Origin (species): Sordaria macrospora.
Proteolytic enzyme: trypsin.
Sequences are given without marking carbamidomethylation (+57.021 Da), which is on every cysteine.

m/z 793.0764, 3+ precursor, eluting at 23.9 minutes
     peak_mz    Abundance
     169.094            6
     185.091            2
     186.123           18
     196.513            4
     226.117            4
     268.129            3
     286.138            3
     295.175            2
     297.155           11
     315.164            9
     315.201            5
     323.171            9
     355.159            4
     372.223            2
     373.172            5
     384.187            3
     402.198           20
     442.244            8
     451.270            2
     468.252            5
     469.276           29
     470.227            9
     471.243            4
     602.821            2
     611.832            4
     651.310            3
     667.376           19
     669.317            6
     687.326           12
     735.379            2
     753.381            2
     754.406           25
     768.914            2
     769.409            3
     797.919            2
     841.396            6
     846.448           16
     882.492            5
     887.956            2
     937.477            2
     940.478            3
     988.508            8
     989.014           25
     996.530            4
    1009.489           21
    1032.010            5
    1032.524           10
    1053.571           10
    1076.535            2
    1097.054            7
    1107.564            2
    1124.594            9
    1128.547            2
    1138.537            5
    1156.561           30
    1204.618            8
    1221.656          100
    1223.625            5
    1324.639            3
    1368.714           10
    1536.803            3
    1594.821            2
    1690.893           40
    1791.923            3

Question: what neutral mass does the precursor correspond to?
The expression (m/z − 1.00728) × 3 evaluates to 2376.207 Da.

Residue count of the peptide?
It has 25 residues.

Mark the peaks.
315.20 = y3, 372.22 = y4, 469.28 = y5, 667.38 = y7, 754.41 = y8, 882.49 = y9, 996.53 = y10, 1053.57 = y11, 1124.59 = y12, 1221.66 = y13, 1368.71 = y14, 1536.80 = y16, 768.91 = y16^2, 1690.89 = y18, 1791.92 = y19, 988.51 = y21^2, 186.12 = b2, 315.16 = b3, 402.20 = b4, 687.33 = b7, 841.40 = b9, 1009.49 = b11, 1156.56 = b12, 1324.64 = b14, 1032.01 = b22^2, 1107.56 = y12-NH3, 1204.62 = y13-NH3, 602.82 = y13-NH3^2, 887.96 = y19-NH3^2, 169.09 = b2-NH3, 297.16 = b3-H2O, 384.19 = b4-H2O, 669.32 = b7-H2O, 1138.54 = b12-H2O, 185.09 = internal SP, 226.12 = internal GPA, 268.13 = internal PST-H2O, 286.14 = internal PST, 323.17 = internal PGPA, 373.17 = internal SPST, 468.25 = internal PAGNK

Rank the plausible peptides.
GKESPSTPGPAFPAGNKSPTPGPAK (firm)

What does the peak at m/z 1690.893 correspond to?
Peak m/z 1690.893 -> y18: the last 18 residues (PGPAFPAGNKSPTPGPAK), charge 1+.

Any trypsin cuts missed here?
Uncut after K2 and K17; total 2.

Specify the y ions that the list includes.
y3, y4, y5, y7, y8, y9, y10, y11, y12, y13, y14, y16, y18, y19 and y21.